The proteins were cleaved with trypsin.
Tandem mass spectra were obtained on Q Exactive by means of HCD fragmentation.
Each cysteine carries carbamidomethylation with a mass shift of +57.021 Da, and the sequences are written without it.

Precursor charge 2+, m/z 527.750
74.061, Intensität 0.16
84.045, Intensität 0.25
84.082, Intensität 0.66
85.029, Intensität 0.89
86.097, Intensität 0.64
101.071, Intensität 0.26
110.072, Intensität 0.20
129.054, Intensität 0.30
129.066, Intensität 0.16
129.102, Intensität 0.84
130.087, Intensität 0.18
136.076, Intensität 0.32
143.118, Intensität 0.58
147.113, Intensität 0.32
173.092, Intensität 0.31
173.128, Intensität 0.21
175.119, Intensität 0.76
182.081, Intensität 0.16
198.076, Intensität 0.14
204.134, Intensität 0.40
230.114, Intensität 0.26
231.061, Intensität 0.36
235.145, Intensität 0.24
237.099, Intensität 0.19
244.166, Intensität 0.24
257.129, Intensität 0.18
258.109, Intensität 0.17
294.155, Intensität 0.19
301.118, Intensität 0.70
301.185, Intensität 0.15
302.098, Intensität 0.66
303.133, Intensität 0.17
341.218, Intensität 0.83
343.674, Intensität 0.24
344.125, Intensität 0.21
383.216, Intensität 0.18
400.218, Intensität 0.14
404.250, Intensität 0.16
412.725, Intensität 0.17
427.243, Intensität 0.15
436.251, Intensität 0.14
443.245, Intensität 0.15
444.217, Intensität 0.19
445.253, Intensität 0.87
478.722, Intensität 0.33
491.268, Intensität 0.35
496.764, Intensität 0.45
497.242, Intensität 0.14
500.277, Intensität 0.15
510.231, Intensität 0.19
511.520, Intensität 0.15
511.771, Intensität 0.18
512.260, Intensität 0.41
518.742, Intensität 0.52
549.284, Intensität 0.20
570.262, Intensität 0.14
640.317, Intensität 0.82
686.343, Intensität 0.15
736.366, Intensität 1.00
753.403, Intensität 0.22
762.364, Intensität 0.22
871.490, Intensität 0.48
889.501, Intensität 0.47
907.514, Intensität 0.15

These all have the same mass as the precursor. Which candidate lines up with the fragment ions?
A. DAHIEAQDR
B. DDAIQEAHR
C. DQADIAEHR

Pick B, DDAIQEAHR.

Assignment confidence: 99%
Peak identities: y1 at 175.119, y3 at 383.216, y4 at 512.260, y5 at 640.317, y6 at 753.403, y7++ at 412.725, b2 at 231.061, b3 at 302.098, precursor-H2O++ at 518.742, imm E-H2O at 84.045, imm L/I at 86.097, imm Q at 101.071, imm H at 110.072